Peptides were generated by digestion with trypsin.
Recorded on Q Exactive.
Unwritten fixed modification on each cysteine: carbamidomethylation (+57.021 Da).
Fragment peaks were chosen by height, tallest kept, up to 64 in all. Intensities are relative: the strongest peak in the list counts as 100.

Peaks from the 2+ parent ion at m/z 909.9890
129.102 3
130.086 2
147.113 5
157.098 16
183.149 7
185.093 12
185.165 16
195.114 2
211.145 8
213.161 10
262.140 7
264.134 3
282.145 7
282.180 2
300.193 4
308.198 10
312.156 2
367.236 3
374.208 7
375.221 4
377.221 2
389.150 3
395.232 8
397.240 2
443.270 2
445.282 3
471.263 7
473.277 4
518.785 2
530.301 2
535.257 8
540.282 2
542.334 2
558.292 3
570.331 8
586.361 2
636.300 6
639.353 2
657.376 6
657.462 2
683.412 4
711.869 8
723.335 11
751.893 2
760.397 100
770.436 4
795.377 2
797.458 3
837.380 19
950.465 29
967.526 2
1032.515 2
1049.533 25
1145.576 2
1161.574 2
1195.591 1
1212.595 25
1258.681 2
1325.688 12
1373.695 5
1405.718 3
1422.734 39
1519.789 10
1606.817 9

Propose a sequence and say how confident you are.
LVSPPLYVLNSTCLDK
Estimated confidence: 0.99

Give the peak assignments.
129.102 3 y1-H2O
130.086 2 y1-NH3
147.113 5 y1
157.098 16 internal SP-CO
183.149 7 internal PL-CO
185.093 12 internal SP
185.165 16 a2
195.114 2 internal PP
211.145 8 internal PL
213.161 10 b2
262.140 7 y2
264.134 3 internal SPP-H2O
282.145 7 internal SPP
282.180 2 b3-H2O
300.193 4 b3
308.198 10 internal PPL
312.156 2 n/a
367.236 3 n/a
374.208 7 internal PLY
375.221 4 y3
377.221 2 n/a
389.150 3 internal CLD
395.232 8 internal SPPL
397.240 2 n/a
443.270 2 n/a
445.282 3 n/a
471.263 7 internal PPLY
473.277 4 internal PLYV
518.785 2 n/a
530.301 2 n/a
535.257 8 y4
540.282 2 n/a
542.334 2 n/a
558.292 3 n/a
570.331 8 internal PPLYV
586.361 2 internal PLYVL
636.300 6 y5
639.353 2 n/a
657.376 6 n/a
657.462 2 n/a
683.412 4 internal PPLYVL
711.869 8 y12++
723.335 11 y6
751.893 2 n/a
760.397 100 y13++
770.436 4 n/a
795.377 2 n/a
797.458 3 n/a
837.380 19 y7
950.465 29 y8
967.526 2 n/a
1032.515 2 y9-NH3
1049.533 25 y9
1145.576 2 n/a
1161.574 2 n/a
1195.591 1 n/a
1212.595 25 y10
1258.681 2 n/a
1325.688 12 y11
1373.695 5 n/a
1405.718 3 y12-NH3
1422.734 39 y12
1519.789 10 y13
1606.817 9 y14

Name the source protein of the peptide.
Eukaryotic translation initiation factor 2 subunit alpha (FUG_LOCUS356207, A0A2H3FK64, Gibberella zeae), residues 222 to 237.

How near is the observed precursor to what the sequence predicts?
Calculated m/z 909.9871 implies an error of +2.0 ppm.

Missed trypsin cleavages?
Count: 0.